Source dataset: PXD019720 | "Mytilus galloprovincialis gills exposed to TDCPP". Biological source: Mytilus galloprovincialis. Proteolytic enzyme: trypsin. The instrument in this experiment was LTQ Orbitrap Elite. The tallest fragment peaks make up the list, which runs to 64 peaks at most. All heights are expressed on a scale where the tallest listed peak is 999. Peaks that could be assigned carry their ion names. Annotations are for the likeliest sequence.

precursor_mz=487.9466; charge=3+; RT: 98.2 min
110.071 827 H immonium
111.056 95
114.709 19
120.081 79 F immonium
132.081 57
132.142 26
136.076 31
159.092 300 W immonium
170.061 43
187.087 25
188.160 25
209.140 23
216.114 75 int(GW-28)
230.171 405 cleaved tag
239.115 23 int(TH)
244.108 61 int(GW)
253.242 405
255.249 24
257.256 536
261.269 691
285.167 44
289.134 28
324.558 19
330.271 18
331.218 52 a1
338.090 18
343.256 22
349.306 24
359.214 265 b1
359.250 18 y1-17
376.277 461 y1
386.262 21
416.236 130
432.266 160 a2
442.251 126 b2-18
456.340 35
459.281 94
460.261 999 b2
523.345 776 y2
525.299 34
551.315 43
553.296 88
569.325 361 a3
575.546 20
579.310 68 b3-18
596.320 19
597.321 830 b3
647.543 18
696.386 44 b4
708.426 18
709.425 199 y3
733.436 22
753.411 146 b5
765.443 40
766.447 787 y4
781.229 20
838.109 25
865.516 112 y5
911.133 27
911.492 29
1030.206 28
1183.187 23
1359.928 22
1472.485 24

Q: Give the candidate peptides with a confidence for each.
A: {"[TMT6plex]-ETHVGWFK[TMT6plex]": "firm, 99%"}

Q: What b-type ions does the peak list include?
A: b1, b2, b3, b4 and b5.